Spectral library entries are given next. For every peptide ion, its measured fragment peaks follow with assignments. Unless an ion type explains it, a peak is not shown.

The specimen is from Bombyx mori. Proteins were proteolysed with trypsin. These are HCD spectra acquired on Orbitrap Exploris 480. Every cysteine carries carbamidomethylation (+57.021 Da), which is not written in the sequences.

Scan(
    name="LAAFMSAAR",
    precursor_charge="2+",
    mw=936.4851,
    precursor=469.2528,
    mz=np.array([104.053, 112.088, 115.088, 120.082, 131.083, 143.083, 157.135, 158.094, 159.078, 175.120, 185.130, 191.119, 219.114, 229.132, 246.159, 256.168, 290.151, 300.170, 317.195, 387.203, 404.228, 518.245, 535.270, 682.340, 735.360, 753.377, 824.414]),
    intensity=np.array([1011, 423, 997, 6065, 437, 521, 8058, 916, 497, 4870, 9999, 2435, 1260, 843, 389, 1981, 596, 498, 643, 608, 4873, 460, 6549, 5261, 504, 9771, 5049]),
    ann=["Imm-M", "Imm-R-NH3", "int. AA-CO", "Imm-F", "int. SA-CO", "int. AA", "a2", "y1-NH3", "int. SA", "y1", "b2", "int. AF-CO", "int. AF", "y2-NH3", "y2", "b3", "int. AAF", "y3-NH3", "y3", "y4-NH3", "y4", "y5-NH3", "y5", "y6", "y7-H2O", "y7", "y8"]
)
Match confidence: 99%